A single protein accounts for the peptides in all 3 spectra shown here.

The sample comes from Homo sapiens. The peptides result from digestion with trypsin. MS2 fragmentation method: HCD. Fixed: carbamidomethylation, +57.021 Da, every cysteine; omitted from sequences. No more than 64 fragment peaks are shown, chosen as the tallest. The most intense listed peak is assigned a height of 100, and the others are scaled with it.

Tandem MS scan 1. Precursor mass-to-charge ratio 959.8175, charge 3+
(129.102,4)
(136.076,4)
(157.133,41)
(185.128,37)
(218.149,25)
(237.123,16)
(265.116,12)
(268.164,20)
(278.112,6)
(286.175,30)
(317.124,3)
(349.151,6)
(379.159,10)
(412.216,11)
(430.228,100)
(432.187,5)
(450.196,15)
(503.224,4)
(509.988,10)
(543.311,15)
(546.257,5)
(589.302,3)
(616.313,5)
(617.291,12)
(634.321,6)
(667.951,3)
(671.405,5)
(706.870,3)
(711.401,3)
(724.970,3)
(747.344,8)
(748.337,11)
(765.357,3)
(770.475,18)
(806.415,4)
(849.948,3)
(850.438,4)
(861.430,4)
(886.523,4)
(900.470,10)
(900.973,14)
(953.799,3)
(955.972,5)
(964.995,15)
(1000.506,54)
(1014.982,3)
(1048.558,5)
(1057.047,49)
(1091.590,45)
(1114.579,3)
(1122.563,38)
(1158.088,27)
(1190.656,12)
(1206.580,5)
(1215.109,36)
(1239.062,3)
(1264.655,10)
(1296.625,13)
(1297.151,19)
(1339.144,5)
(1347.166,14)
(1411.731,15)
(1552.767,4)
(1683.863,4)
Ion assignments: 218.149: y2 +AK; 430.228: y4 +PD; 543.311: y5 +I; 671.405: y6 +K; 770.475: y7 +V; 1264.655: y11; 1411.731: y12 +F; 806.415: y14++ +TV; 849.948: y15++ +S; 900.470: y16++ +T; 964.995: y17++ +E; 1000.506: y18++ +A; 1057.047: y19++ +L; 1122.563: y20++ +M; 1158.088: y21++ +A; 1215.109: y22++ +N; 1296.625: y23++ +Y; 1347.166: y24++ +T; 185.128: b2 +AI; 286.175: b3 +T; 634.321: b6 +YNA; 765.357: b7 +M; 129.102: y1-H2O; 412.216: y4-H2O; 955.972: y17-H2O++; 1206.580: y22-NH3++; 268.164: b3-H2O; 546.257: b5-NH3; 616.313: b6-H2O; 617.291: b6-NH3; 747.344: b7-H2O; 748.337: b7-NH3; 157.133: a2; 953.799: prec-H2O+++; 237.123: TY-CO internal; 265.116: TY internal; 278.112: YN internal; 317.124: NAM internal; 349.151: YNA internal; 379.159: TYN internal; 450.196: TYNA internal; 136.076: imm Y; 900.973: y16++ isotope
Peptide call: AITYNAMLAETSTVFHQNDVKIPDAK
Estimated confidence: very strong

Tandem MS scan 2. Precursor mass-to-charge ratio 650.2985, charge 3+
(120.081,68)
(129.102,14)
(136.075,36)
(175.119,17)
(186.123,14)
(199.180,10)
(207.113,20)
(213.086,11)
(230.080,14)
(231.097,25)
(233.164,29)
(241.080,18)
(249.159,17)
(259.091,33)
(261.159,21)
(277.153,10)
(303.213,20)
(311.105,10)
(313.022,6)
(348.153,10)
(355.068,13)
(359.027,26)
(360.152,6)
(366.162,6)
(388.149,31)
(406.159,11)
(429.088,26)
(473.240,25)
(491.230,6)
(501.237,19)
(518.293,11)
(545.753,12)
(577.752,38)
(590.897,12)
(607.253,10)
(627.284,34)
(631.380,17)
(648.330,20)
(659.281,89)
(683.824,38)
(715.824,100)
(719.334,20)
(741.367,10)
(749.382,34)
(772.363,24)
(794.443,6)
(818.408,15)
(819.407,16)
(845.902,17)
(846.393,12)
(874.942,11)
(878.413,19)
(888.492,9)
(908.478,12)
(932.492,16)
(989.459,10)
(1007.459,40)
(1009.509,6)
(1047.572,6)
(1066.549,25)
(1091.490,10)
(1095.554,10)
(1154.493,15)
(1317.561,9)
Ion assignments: 175.119: y1 +R; 303.213: y2 +K; 648.330: y5 +SEE; 749.382: y6 +T; 878.413: y7 +E; 1007.459: y8 +E; 1154.493: y9 +M(ox); 577.752: y9++; 1317.561: y10 +Y; 659.281: y10++; 715.824: y11++ +L; 772.363: y12++ +I; 845.902: y13++ +F; 259.091: b2 +EE; 406.159: b3 +F; 989.459: y8-H2O; 545.753: y9-CH4SO++; 627.284: y10-CH4SO++; 683.824: y11-CH4SO++; 241.080: b2-H2O; 388.149: b3-H2O; 501.237: b4-H2O; 231.097: a2; 233.164: FI-CO internal; 249.159: LY-CO internal; 261.159: FI internal; 277.153: LY internal; 311.105: YM(ox) internal; 120.081: imm F; 136.075: imm Y
Peptide call: EEFILYM(ox)EETSEEKR
Estimated confidence: very strong

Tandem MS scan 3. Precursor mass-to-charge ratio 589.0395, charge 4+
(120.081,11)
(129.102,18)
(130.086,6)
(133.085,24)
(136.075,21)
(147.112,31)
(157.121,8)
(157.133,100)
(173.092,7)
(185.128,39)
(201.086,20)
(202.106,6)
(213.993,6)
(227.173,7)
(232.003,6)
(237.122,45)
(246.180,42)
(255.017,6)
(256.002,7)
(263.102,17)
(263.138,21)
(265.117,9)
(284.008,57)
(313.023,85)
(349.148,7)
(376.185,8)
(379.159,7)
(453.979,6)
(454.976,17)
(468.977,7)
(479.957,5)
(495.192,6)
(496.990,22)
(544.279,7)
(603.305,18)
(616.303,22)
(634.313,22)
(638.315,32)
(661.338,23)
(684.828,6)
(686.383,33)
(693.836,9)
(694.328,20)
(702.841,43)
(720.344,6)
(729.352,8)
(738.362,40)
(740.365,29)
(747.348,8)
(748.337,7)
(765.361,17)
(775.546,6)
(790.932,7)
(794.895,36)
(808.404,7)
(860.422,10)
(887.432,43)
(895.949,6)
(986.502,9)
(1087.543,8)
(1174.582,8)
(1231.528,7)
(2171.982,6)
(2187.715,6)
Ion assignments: 147.112: y1 +K; 246.180: y2 +V; 603.305: y5 +QND; 740.365: y6 +H; 887.432: y7 +F; 986.502: y8 +V; 1087.543: y9 +T; 544.279: y9++; 1174.582: y10 +S; 638.315: y11++ +T; 702.841: y12++ +E; 738.362: y13++ +A; 794.895: y14++ +L; 860.422: y15++ +M; 895.949: y16++ +A; 185.128: b2 +AI; 634.313: b6; 765.361: b7 +M; 129.102: y1-H2O; 130.086: y1-NH3; 693.836: y12-H2O++; 694.328: y12-NH3++; 729.352: y13-H2O++; 616.303: b6-H2O; 747.348: b7-H2O; 748.337: b7-NH3; 157.133: a2; 173.092: AE-CO internal; 201.086: AE internal; 237.122: TY-CO internal; 265.117: TY internal; 349.148: YNA internal; 379.159: TYN internal; 495.192: HQND internal; 120.081: imm F; 136.075: imm Y
Peptide call: AITYNAMLAETSTVFHQNDVK
Estimated confidence: very strong

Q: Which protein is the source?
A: Transmembrane protein 70, mitochondrial (TMEM70, Q9BUB7).

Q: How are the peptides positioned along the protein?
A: AITYNAMLAETSTVFHQNDVK (181-201), AITYNAMLAETSTVFHQNDVKIPDAK (181-206), EEFILYMEETSEEKR (241-255).

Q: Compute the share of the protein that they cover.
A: 41/260 residues (16%).